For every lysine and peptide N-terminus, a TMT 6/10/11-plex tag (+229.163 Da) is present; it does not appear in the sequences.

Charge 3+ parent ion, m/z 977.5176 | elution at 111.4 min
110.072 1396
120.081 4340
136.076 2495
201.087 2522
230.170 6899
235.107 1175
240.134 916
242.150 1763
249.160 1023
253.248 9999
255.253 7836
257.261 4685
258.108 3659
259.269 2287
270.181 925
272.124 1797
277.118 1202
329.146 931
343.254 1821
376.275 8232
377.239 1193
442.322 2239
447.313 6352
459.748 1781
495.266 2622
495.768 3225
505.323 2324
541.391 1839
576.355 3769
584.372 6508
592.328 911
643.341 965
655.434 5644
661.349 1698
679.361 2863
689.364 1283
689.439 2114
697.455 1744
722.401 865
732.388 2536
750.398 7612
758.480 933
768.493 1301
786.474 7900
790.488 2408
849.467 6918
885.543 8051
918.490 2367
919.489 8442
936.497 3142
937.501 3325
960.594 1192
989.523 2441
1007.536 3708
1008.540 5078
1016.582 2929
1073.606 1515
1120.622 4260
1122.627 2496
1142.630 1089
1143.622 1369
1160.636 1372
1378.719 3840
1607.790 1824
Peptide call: LVVNMVMGSMMNAFSEGLTLAEK
Probability: 0.99
PTMs: only the fixed ones
Formula: C122[13C]8H218N28[15N]2O37S4
Error: +4.0 ppm
Explained intensity: 34%
Cleavages seen: 16 of 22
Matched peaks: 376.28 = y1, 505.32 = y2, 576.36 = y3, 689.44 = y4, 790.49 = y5, 960.59 = y7, 343.25 = b1, 442.32 = b2, 541.39 = b3, 655.43 = b4, 786.47 = b5, 885.54 = b6, 1016.58 = b7, 1073.61 = b8, 1160.64 = b9, 1607.79 = b13, 1142.63 = b9-H2O, 758.48 = a5, 120.08 = Imm-F, 230.17 = tag ion

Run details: Species: Lathyrus oleraceus subsp. oleraceus. Experimental condition: material: seed protein isolate. Digest: trypsin. Instrument = Q Exactive.